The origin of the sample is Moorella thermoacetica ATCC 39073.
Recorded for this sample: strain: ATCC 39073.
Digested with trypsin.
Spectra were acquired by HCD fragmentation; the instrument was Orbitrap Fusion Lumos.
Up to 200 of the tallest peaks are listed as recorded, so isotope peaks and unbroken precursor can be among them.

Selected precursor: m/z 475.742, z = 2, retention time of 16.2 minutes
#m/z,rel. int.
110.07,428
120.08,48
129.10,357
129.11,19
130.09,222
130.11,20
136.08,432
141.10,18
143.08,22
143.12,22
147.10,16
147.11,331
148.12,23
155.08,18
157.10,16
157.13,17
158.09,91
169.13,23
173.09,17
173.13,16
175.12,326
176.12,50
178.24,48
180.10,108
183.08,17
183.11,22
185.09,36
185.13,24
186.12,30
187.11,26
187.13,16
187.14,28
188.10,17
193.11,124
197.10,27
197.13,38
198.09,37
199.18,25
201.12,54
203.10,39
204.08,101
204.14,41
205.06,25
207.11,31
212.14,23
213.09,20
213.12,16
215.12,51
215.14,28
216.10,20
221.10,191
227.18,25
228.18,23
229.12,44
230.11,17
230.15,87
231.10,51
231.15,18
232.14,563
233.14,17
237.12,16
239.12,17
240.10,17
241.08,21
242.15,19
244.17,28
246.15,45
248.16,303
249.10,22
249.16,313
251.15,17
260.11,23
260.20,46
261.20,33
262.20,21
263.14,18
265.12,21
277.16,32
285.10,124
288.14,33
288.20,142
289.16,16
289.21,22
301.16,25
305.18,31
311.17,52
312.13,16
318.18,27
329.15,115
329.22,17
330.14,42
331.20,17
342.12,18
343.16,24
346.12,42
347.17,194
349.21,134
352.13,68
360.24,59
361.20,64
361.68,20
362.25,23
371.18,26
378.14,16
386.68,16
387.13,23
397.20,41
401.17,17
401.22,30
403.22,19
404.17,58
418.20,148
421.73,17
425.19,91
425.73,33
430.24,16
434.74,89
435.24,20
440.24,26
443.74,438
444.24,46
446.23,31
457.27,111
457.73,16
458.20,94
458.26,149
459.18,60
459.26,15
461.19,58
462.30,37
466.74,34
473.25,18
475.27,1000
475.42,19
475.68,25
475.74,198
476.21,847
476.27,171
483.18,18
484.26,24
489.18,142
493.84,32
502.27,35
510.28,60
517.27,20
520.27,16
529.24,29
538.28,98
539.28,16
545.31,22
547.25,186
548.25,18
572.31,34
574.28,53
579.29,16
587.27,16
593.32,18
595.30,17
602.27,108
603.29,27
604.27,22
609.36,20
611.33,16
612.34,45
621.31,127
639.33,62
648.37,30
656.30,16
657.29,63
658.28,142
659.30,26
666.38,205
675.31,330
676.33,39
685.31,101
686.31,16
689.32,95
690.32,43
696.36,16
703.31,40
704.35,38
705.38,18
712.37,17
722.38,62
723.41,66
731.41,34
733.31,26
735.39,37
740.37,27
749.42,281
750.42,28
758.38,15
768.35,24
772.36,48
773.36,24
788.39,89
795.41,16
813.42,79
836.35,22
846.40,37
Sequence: HM(ox)GFLTTK
Match confidence: 99%
Modifications: oxidation on M2 | Share of listed intensity explained: 30% | Bonds covered: 6 of 7 | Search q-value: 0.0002
Fragment annotation: 110.07: H immonium, 120.08: F immonium, 129.10: y1-H2O, 130.09: y1-NH3, 130.11: y1-H2O 13C, 147.11: y1, 148.12: y1 13C, 221.10: b2-CH4SO, 230.15: y2-H2O, 231.15: y2-H2O 13C, 248.16: y2, 285.10: b2, 305.18: y5 2+, 318.18: GFL internal, 331.20: y3-H2O, 342.12: b3, 343.16: b6-H2O 2+, 349.21: y3, 425.19: b4-CH4SO, 443.74: precursor-CH4SO 2+, 466.74: precursor-H2O 2+, 475.74: precursor 2+, 538.28: b5-CH4SO, 539.28: b5-CH4SO 13C, 574.28: a5, 602.27: b5, 609.36: y5, 639.33: b6-CH4SO, 648.37: y6-H2O, 666.38: y6, 685.31: b6-H2O, 686.31: b6-H2O 13C, 749.42: y7-CH4SO, 750.42: y7-CH4SO 13C, 795.41: y7-H2O, 813.42: y7